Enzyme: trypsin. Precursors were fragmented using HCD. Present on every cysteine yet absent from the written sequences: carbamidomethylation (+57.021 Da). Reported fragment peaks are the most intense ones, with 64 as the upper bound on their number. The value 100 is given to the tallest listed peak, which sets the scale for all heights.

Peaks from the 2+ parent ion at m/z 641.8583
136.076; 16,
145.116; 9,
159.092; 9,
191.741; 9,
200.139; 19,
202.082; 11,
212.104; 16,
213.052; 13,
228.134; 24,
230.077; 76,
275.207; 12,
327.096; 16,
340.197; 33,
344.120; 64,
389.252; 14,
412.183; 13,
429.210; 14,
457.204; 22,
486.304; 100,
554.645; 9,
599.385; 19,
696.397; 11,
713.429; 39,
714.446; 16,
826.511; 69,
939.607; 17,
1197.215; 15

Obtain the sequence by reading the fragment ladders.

With m/z 641.8583 and charge 2+, the precursor has a neutral mass of 1281.702 Da.

y series from the C-terminal end, starting value H2O + H+ (19.018):
y2 275.207: +256.189 = maybe K + K
y3 389.252: +114.045 = N
y4 486.304: +97.052 = P
y5 599.385: +113.081 = L/I
y6 713.429: +114.044 = N
y7 826.511: +113.082 = L/I
y8 939.607: +113.096 = L/I
Interval from the last y ion to the full peptide (MH+): 343.10 = a gap, left open

b ladder, starting at 1.007 for a proton, read from the N-terminus:
b2 230.077: +229.070 = a gap that fits D + N (order open)
b3 344.120: +114.043 = N
b4 457.204: +113.084 = L/I

These singly charged ions give only part of the sequence: (229.070 Da)NLLNLPN(256.189 Da). Any L could be I.

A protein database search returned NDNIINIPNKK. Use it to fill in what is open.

Gap 229.070 -> ND (229.070)
Gap 256.189 -> KK (256.190)
The whole peptide comes to 1281.704 Da, against 1281.702 measured.

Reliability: 99%
Annotation:
200.139	NI-CO internal
202.082	a2+
212.104	PN internal
213.052	b2-NH3+
228.134	NI internal
230.077	b2+
275.207	y2+
327.096	b3-NH3+
340.197	PNK internal
344.120	b3+
389.252	y3+
429.210	a4+
457.204	b4+
486.304	y4+
599.385	y5+
696.397	y6-NH3+
713.429	y6+
826.511	y7+
939.607	y8+